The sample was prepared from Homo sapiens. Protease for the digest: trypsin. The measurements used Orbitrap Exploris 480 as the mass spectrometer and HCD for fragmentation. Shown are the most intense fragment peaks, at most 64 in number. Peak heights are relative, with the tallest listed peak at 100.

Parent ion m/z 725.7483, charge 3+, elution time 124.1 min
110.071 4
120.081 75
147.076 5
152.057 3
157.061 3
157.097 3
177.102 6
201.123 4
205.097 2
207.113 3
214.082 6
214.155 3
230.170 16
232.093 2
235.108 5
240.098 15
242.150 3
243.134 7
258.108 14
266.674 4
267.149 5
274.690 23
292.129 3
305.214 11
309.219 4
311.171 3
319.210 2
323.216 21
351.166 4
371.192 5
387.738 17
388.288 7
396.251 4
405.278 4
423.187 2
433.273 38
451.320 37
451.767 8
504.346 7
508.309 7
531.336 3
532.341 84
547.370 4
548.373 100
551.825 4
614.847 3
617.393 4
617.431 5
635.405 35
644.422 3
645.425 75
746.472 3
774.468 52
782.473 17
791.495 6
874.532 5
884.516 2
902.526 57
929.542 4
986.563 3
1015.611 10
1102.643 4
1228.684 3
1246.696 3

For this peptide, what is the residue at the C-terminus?
That is lysine (K).

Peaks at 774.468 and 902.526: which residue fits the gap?
The gap equals 128.058 and corresponds to glutamine (Q), which has a residue mass of 128.059.

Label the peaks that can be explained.
mz,ion
451.320,y1
548.373,y2
274.690,y2++
635.405,y3
782.473,y4
929.542,y5
986.563,y6
433.273,b1
532.341,b2
645.425,b3
774.468,b4
902.526,b5
1015.611,b6
1102.643,b7
1246.696,b9
617.393,y3-H2O
884.516,b5-H2O
1228.684,b9-H2O
405.278,a1
504.346,a2
617.431,a3
746.472,a4
874.532,a5
177.102,GF-CO internal
201.123,LS internal
205.097,GF internal
207.113,FS-CO internal
214.082,SSG-H2O internal
214.155,QL-CO internal
232.093,SSG internal
235.108,FS internal
240.098,EQ-H2O internal
242.150,QL internal
243.134,IE internal
258.108,EQ internal
292.129,SGF internal
371.192,IEQ internal
120.081,immonium F
305.214,whole tag

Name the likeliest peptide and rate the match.
* (tmtpro)-QVIEQLSSGFFSPK(tmtpro) 0.99

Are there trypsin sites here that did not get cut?
No site was missed.

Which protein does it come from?
Glycogen phosphorylase, muscle form (PYGM, P11217), residues 741 to 754.